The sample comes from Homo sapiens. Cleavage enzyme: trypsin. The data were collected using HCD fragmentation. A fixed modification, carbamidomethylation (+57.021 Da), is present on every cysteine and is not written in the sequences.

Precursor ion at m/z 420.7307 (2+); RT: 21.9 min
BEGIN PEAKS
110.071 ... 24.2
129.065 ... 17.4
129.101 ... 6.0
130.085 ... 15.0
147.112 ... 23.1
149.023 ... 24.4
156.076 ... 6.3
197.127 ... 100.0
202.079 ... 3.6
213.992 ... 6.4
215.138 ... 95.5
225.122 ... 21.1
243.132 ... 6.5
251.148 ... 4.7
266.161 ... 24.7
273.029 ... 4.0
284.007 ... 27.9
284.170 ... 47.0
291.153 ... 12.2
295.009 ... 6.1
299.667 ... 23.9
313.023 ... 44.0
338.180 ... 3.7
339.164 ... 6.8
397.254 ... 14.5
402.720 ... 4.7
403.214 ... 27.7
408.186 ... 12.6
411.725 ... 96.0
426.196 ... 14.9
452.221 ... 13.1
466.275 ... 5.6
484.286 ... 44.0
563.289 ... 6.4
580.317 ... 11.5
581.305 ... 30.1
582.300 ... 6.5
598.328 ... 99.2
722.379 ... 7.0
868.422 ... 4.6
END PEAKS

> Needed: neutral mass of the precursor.
With 1.00728 as the proton mass, (m/z − 1.00728) × 2 = 839.447 Da.

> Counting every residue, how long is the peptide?
It has 7 residues.

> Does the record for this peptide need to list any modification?
No modification to report.

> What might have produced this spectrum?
{"EINSLHK": 0.99}

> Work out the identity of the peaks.
110.071: H immonium, 129.101: y1-H2O, 130.085: y1-NH3, 147.112: y1, 202.079: int(NS), 215.138: a2, 225.122: b2-H2O, 243.132: b2, 251.148: int(LH), 266.161: y2-H2O, 284.170: y2, 291.153: y5-NH3++, 299.667: y5++, 338.180: int(SLH), 339.164: b3-H2O, 397.254: y3, 411.725: precursor-H2O++, 426.196: b4-H2O, 452.221: int(NSLH), 466.275: y4-H2O, 484.286: y4, 580.317: y5-H2O, 581.305: y5-NH3, 598.328: y5

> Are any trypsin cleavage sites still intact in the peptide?
No, none.

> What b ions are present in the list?
b2.